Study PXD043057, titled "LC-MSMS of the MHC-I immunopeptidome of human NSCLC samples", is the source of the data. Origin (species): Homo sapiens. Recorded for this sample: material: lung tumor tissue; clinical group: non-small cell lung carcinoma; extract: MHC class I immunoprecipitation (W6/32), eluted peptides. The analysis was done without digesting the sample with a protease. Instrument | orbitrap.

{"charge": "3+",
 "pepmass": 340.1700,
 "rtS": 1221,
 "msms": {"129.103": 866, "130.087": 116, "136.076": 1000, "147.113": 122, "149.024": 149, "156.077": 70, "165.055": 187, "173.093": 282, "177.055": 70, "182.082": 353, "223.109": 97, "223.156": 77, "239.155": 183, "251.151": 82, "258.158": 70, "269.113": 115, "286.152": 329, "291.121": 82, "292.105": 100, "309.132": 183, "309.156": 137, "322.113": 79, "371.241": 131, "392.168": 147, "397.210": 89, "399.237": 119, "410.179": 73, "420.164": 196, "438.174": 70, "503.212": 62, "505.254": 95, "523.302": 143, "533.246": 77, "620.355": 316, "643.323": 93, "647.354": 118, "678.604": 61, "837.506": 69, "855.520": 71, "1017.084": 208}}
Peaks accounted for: 136.076 -> Imm-Y | 173.093 -> a2+ | 182.082 -> y1+ | 269.113 -> y2+ | 309.132 -> internal-GNH | 397.210 -> y3+ | 438.174 -> internal-EGNH | 647.354 -> y5+
What it could be:
- AEGNHIKSY	99%
Modifications: none; Molecular formula: C44H67N13O15; Monoisotopic mass: 1017.4880 Da; Bonds covered: 4 of 8; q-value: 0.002; Source protein: Zinc finger protein 618 (ZNF618, Q5T7W0); Location: 571-579; Measured neutral mass: 1017.488 Da